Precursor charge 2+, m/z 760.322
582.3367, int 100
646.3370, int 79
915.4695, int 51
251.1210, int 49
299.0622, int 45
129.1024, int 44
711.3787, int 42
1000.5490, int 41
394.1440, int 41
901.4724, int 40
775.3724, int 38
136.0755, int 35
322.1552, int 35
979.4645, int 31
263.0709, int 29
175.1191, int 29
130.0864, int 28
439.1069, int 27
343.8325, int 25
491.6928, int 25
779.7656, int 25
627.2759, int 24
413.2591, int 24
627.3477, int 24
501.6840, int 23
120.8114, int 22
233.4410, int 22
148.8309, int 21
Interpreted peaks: 175.1191 is y1 +R, 322.1552 is y2 +M[Oxidation], 646.3370 is y5 +PQV, 775.3724 is y6 +E, 979.4645 is y8 +GF, 394.1440 is b3 +MFD, 582.3367 is y5-CH4SO, 711.3787 is y6-CH4SO, 915.4695 is y8-CH4SO, 251.1210 is a2
Candidate sequences:
  MFDM[Oxidation]GFEPQVM[Oxidation]R - 0.98

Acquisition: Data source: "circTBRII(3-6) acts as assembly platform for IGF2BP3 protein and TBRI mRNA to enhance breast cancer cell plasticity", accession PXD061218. The sample analysed here came from Homo sapiens. Protein cleavage by trypsin. Measured on Orbitrap Exploris 480 (HCD).